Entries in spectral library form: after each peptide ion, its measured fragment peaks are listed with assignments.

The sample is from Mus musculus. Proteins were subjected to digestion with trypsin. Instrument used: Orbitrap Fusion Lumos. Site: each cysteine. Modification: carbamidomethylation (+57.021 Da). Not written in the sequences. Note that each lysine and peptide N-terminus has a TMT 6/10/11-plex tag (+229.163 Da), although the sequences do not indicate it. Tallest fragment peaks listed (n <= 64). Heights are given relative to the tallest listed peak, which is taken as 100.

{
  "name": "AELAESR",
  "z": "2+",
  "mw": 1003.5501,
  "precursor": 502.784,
  "mzs": [120.081,149.045,155.082,157.109,158.093,167.056,173.150,175.119,176.160,185.129,186.153,188.160,201.087,202.119,203.103,203.118,227.114,230.171,243.134,244.141,245.125,255.146,262.152,272.172,273.213,281.052,299.062,301.208,302.151,314.172,343.210,344.977,356.157,374.168,376.277,391.195,402.256,429.249,430.251,433.298,445.205,453.295,458.237,462.232,493.778,515.340,543.335,559.293,575.316,586.377,614.372,631.288,701.322,702.325,704.358,715.420,743.415,775.395,829.409,830.453,832.418,846.432,847.431,849.442],
  "intensities": [11,5,18,3,31,5,3,62,3,3,3,5,7,4,3,7,4,43,3,4,23,7,100,3,14,3,12,19,3,6,9,5,6,3,4,3,12,3,61,4,4,3,4,6,8,12,62,3,22,8,61,4,3,5,10,14,37,12,8,3,7,27,41,30],
  "label": ["","","","y1-H2O","y1-NH3","","","y1","","int. LA","","","int. AE","","","","","cleaved tag","int. EL","y2-H2O","y2-NH3","","y2","","a1","","","b1","","int. ELA","","","","y3-NH3","","y3","a2","","b2","","y4-NH3","","","y4","p-H2O²⁺","a3","b3","","y5","a4","b4","","","","y6","a5","b5","","","b6","","","",""]
}
P(correct): 99%